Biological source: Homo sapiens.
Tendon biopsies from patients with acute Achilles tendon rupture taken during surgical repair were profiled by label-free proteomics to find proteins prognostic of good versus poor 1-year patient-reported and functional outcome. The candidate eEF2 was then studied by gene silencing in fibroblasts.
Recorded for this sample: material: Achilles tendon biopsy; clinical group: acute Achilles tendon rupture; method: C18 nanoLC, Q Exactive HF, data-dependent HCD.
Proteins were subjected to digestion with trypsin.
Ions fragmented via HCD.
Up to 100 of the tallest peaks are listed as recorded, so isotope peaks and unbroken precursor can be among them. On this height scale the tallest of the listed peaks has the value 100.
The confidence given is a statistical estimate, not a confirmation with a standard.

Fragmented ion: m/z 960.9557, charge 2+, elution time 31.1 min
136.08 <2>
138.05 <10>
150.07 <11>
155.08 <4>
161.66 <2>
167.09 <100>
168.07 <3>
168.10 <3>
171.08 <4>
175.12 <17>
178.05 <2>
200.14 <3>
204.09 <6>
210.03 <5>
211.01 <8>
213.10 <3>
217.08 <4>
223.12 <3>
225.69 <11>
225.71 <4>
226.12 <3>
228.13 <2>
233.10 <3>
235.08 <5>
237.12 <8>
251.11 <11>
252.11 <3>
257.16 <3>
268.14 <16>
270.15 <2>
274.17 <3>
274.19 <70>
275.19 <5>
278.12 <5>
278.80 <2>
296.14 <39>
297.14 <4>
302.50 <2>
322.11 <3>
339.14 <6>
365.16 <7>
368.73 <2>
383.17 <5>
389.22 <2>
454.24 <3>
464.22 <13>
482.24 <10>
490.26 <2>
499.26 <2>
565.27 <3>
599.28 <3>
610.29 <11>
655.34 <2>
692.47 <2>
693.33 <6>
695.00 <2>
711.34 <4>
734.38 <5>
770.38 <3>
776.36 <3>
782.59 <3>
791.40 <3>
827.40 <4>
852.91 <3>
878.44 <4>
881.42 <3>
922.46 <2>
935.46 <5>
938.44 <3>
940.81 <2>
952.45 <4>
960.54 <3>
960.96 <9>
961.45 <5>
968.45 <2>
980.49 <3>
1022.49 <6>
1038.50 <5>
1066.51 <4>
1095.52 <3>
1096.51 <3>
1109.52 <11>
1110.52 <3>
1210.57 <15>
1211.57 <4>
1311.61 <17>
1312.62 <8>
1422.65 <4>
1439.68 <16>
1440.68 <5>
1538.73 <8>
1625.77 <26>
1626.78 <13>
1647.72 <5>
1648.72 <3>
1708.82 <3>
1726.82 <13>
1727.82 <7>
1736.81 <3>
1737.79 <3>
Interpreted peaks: 175.12 = y1 +R | 274.19 = y2 +V | 389.22 = y3 +D | 490.26 = y4 +T | 734.38 = y6 +PF | 791.40 = y7 +G | 878.44 = y8 +S | 935.46 = y9 +G | 1022.49 = y10 +S | 1109.52 = y11 +S | 1210.57 = y12 +T | 1311.61 = y13 +T | 1439.68 = y14 +Q | 1538.73 = y15 +V | 1625.77 = y16 +S | 1726.82 = y17 +T | 296.14 = b2 +(cam)-HT | 383.17 = b3 +S | 482.24 = b4 +V | 610.29 = b5 +Q | 711.34 = b6 +T | 1647.72 = b16 | 257.16 = y2-NH3 | 1422.65 = y14-NH3 | 1708.82 = y17-H2O | 278.12 = b2-H2O | 365.16 = b3-H2O | 464.22 = b4-H2O | 693.33 = b6-H2O | 167.09 = a1 | 268.14 = a2 | 454.24 = a4 | 960.96 = precursor²⁺ | 155.08 = int GP | 200.14 = int VQ-CO | 217.08 = int TD | 228.13 = int VQ | 168.10 = a1 13C | 275.19 = y2 13C | 297.14 = b2 13C | 961.45 = precursor²⁺ 13C | 1110.52 = y11 13C | 1211.57 = y12 13C | 1312.62 = y13 13C | 1440.68 = y14 13C | 1626.78 = y16 13C | 1648.72 = b16 13C | 1727.82 = y17 13C
Possible sequences: {"(cam)-HTSVQTTSSGSGPFTDVR": "likely, 70%", "H(cam)TSVQTTSSGSGPFTDVR": "unlikely, 15%"}
Source protein: Fibronectin (FN1, P02751)
Protein positions: 273-290
Taxon: Homo sapiens
Neutral mass: 1919.897 Da